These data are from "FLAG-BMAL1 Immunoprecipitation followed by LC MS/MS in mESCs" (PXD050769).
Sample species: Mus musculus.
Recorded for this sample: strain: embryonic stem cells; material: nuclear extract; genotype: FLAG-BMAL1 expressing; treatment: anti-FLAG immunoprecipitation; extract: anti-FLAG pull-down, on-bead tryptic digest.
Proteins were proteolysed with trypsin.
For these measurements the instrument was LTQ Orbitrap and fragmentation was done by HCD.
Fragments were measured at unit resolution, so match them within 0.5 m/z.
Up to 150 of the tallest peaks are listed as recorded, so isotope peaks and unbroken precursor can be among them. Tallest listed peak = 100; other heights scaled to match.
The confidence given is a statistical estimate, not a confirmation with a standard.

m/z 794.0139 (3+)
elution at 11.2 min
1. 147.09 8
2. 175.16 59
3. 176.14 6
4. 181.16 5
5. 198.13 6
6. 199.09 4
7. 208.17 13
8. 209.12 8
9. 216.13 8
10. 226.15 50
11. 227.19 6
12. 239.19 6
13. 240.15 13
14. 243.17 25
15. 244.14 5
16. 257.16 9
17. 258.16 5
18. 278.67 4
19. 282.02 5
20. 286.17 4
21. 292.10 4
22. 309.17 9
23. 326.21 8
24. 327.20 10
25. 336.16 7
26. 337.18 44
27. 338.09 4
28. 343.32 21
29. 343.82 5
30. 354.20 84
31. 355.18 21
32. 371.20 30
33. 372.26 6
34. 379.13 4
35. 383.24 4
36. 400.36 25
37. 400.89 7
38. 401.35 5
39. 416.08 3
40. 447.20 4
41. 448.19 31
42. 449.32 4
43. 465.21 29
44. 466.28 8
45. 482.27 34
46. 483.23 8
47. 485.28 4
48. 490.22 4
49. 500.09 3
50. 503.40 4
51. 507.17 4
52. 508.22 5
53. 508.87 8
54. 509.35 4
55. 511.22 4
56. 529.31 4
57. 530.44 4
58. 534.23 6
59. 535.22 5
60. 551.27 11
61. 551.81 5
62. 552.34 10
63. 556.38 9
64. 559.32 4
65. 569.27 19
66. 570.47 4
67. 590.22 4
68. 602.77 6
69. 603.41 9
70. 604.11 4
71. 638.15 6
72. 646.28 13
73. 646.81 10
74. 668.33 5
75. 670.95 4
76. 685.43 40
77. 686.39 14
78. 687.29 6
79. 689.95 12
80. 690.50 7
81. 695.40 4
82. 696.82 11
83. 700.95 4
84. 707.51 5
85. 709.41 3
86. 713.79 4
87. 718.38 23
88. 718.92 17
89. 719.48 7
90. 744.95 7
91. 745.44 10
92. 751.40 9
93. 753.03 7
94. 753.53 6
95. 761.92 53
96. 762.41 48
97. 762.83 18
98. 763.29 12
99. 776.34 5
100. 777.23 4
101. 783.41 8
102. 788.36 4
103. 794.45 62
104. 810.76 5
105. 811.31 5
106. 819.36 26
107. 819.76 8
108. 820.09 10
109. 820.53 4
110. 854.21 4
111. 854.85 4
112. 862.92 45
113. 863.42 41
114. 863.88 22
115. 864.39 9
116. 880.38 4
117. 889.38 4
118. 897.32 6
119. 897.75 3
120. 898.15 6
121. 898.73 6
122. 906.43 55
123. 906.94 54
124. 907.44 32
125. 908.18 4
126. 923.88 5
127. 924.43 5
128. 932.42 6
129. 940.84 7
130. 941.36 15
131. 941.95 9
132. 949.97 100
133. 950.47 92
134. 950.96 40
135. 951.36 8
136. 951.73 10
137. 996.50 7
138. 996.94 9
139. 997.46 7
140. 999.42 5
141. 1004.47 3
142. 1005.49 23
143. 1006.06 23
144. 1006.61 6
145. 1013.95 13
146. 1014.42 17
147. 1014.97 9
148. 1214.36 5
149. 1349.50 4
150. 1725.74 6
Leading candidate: (pyro)-QNQQSSSDSGSSSTSEDERPKR (very high)
Modifications: cyclisation to pyroglutamate on the N-terminus
Calculated monoisotopic mass: 2379.0171 Da
Explained intensity: 41%
Backbone bonds with an ion: 14 of 21
Protein: Serine/arginine repetitive matrix protein 1 (Srrm1, Q52KI8)
Residues: 486-507
Annotated peaks: 175.16 -> y(1); 198.13 -> a(2); 208.17 -> b(2)-H2O; 226.15 -> b(2); 326.21 -> a(3); 336.16 -> b(3)-H2O; 337.18 -> b(3)-NH3; 343.32 -> y(5)^2; 354.20 -> b(3); 355.18 -> b(3) isotope; 400.36 -> y(3); 465.21 -> b(4)-NH3 or y(7)^2; 482.27 -> b(4); 483.23 -> b(4) isotope; 551.27 -> b(5)-H2O; 556.38 -> y(4); 569.27 -> b(5); 646.28 -> y(11)^2; 685.43 -> y(5); 686.39 -> y(5) isotope; 689.95 -> y(12)^2; 718.38 -> y(13)^2; 761.92 -> y(14)^2; 819.36 -> y(15)^2; 862.92 -> y(16)^2; 906.43 -> y(17)^2; 949.97 -> y(18)^2; 1014.42 -> y(19)^2